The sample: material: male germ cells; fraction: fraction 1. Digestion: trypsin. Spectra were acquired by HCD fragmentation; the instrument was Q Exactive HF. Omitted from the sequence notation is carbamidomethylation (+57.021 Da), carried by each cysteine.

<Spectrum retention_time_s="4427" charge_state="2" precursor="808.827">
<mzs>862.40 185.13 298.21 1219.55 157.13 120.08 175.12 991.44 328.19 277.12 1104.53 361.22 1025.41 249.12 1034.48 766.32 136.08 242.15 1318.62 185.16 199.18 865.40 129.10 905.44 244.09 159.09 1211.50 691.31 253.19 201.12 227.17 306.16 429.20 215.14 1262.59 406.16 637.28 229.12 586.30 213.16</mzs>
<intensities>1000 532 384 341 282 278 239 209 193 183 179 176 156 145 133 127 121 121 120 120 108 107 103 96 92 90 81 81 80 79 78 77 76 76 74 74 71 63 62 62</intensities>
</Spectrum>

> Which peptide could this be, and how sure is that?
FEEWCVEMAEMR (0.99)

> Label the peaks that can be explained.
120.08: F immonium; 159.09: W immonium; 175.12: y1; 249.12: a2; 277.12: b2; 306.16: y2; 406.16: b3; 637.28: y5; 766.32: y6; 865.40: y7; 1025.41: y8; 1211.50: y9

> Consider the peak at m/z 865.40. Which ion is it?
m/z 865.40 is identified as y7, representing the last 7 residues (VEMAEMR), charge 1+.

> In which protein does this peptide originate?
Ubiquitin carboxyl-terminal hydrolase 48 (Usp48, Q3V0C5), residues 446 to 457.